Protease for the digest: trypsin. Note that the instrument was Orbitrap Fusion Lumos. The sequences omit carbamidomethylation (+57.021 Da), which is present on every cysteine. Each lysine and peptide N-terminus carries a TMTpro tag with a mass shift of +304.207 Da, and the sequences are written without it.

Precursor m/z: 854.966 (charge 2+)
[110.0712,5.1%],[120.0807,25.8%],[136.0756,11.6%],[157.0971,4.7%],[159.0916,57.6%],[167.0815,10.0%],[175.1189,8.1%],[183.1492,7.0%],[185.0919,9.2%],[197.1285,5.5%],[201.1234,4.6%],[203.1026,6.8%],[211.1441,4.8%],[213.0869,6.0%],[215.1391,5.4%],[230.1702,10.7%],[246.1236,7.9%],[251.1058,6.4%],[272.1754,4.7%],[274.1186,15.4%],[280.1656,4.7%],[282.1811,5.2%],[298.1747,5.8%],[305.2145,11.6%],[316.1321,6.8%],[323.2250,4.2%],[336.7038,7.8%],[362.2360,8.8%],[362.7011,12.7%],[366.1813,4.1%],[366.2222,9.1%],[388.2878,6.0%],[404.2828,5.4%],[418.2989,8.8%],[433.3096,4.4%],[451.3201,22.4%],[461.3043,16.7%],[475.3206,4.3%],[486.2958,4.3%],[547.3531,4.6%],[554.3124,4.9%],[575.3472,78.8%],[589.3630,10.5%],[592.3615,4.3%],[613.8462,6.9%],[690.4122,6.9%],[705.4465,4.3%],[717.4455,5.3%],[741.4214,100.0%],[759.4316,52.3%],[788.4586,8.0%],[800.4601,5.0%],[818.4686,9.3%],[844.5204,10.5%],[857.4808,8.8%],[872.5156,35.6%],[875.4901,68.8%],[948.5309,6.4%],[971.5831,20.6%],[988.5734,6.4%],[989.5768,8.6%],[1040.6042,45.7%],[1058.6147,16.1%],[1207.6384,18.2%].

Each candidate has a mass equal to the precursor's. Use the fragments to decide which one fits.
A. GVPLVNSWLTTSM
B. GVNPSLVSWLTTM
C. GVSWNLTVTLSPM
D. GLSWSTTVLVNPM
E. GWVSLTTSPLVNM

B, that is, GVNPSLVSWLTTM.

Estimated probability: 0.99
Interpreted peaks:
- b5-H2O, 741.4214
- b3, 575.3472
- Imm-W, 159.0916
- b5, 759.4316
- b8-H2O, 1040.6042
- b6, 872.5156
- b7, 971.5831
- b2, 461.3043
- b8, 1058.6147
- int(SW), 274.1186
- tag ion, 305.2145
- a6, 844.5204
- int(PS-H2O), 167.0815
- int(PS), 185.0919
- b1, 362.2360
- int(SW-CO), 246.1236
- int(TT), 203.1026
- y2, 251.1058
- int(PSL), 298.1747
- int(LT-H2O), 197.1285
- int(LT), 215.1391
- int(PSL-H2O), 280.1656
- int(PS-CO), 157.0971
- a3, 547.3531
- int(SL), 201.1234
- a2, 433.3096